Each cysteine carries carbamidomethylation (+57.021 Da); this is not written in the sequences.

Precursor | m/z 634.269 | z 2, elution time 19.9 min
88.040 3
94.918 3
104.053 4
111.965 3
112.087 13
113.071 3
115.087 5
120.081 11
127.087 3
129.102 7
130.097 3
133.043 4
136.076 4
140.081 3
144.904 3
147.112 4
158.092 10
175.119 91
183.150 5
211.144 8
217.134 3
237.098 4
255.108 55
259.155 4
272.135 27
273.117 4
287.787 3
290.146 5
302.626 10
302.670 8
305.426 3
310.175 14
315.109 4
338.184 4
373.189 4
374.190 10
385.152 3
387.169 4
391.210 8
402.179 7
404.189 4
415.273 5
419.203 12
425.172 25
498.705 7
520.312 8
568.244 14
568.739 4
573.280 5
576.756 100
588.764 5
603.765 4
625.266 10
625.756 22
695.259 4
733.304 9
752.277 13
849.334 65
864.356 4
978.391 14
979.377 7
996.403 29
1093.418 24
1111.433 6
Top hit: DRFPGCMNDR, secure, 99%
Modified residues: only the fixed ones
Molecular formula: C50H78N18O17S2
Matched intensity: 79%
Precursor neutral mass: 1266.523 Da
Residues whose order the peaks leave open: none
Fragment matches:
  88.040 a1+
  104.053 imm. M
  112.087 imm. R-NH3
  120.081 imm. F
  133.043 imm. C(cam)
  158.092 y1-NH3+
  175.119 y1+
  255.108 b2-NH3+
  272.135 b2+
  273.117 y2-NH3+
  290.146 y2+
  391.210 a3+
  402.179 b3-NH3+
  404.189 y3+
  419.203 b3+
  425.172 y7++
  498.705 y8++
  568.244 y9-NH3++
  573.280 b5+
  576.756 y9++
  625.266 precursor-H2O++
  625.756 precursor-NH3++
  695.259 y5+
  733.304 b6+
  752.277 y6+
  849.334 y7+
  864.356 b7+
  978.391 b8+
  979.377 y8-NH3+
  996.403 y8+
  1093.418 b9+

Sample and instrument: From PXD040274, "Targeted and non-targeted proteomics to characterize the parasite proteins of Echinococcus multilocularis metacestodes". Organism(s): Echinococcus multilocularis. Experimental condition: material: metacestode vesicle tissue; method: nanoLC C18, Q Exactive, data-dependent label-free. The peptides result from digestion with trypsin. The spectra were recorded with HCD fragmentation.